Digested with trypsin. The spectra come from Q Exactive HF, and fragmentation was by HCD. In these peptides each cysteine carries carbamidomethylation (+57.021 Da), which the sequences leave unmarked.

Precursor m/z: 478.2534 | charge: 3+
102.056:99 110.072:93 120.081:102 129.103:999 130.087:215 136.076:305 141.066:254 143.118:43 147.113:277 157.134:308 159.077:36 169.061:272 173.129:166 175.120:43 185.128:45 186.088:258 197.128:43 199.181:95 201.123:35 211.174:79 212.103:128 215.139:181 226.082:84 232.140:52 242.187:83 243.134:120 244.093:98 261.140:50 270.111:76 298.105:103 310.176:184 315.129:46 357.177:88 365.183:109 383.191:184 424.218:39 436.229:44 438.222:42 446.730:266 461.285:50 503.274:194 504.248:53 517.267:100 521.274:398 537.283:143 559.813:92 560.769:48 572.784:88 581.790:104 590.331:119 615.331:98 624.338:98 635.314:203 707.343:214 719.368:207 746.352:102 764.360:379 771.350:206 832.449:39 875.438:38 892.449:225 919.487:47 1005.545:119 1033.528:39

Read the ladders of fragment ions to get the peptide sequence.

The neutral mass calculated from the precursor m/z 478.2534 and charge 3+ is 1431.738 Da.

y fragments, read from the C-terminus, starting with one water and one proton (19.018):
y1 147.113: +128.095 = K
y2 310.176: +163.063 = Y
y3 424.218: +114.042 = N
y4 521.274: +97.056 = P
y5 635.314: +114.040 = N
y6 764.360: +129.046 = E
y7 892.449: +128.089 = K
y8 1005.545: +113.096 = L/I
MH+ minus the last y ion: 427.20 = an open gap

b ions read from the N-terminal end; the starting point is a proton (1.007):
b2 186.088: +185.081 = possibly A + N, or G + Q
b3 315.129: +129.041 = E

Between the cleavages of b 315.129 and y 1005.545, by the precursor mass: 113.08 = L/I

That gives [gap 185.081]ELLKENPNYK; these steps do not settle the rest. L is written for L/I.

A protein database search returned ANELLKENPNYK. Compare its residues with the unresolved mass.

- AN: calculated 185.080, observed 185.081
The peptide's calculated mass is 1431.736 Da.

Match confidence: 99%
Interpreted peaks: {"147.11": "y1", "310.18": "y2", "424.22": "y3", "521.27": "y4", "261.14": "y4^2+", "635.31": "y5", "764.36": "y6", "892.45": "y7", "446.73": "y7^2+", "1005.55": "y8", "503.27": "y8^2+", "559.81": "y9^2+", "624.34": "y10^2+", "186.09": "b2", "315.13": "b3", "129.10": "y1-H2O", "130.09": "y1-NH3", "504.25": "y4-NH3", "746.35": "y6-H2O", "875.44": "y7-NH3", "438.22": "y7-NH3^2+", "615.33": "y10-H2O^2+", "169.06": "b2-NH3", "298.11": "b3-NH3", "212.10": "NP internal", "215.14": "EL-CO internal", "226.08": "NE-H2O internal", "242.19": "LK internal", "243.13": "EL internal", "244.09": "NE internal", "357.18": "NEL internal", "102.06": "immonium E", "136.08": "immonium Y"}
Apparently also in the isolation window: ASLENSLEETKGR, charge 3, m/z 478.58; its peaks: b2 159.08, y1 175.12, y2 232.14, y4 461.29, y5 590.33, y6 719.37, y7 832.45, y8 919.49, y9 1033.53